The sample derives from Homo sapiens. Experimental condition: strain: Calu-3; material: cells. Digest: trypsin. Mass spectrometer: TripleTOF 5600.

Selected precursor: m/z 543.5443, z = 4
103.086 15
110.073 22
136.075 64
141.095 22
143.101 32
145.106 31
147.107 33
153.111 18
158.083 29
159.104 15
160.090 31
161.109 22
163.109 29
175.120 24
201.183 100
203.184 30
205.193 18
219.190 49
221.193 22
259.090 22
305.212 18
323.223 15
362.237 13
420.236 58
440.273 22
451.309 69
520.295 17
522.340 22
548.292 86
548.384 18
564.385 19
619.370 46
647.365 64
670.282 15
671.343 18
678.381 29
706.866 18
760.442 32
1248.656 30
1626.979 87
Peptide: [iTRAQ8plex]-DQVIYPDGREDQK[iTRAQ8plex] (0.90)
Calculated mass: 2170.1480 Da
Mass error: +0.1 ppm
Protein match: ATP-binding cassette sub-family D member 3 (ABCD3, P28288)
Protein positions: 521-533
Species: Homo sapiens
Neutral mass: 2170.148 Da
Order not fixed by the main ion series: P6-Q12
Ions assigned:
451.309	y1
1248.656	y8
420.236	b1
548.292	b2
647.365	b3
760.442	b4
520.295	a2
619.370	a3
136.075	Imm-Y
305.212	whole tag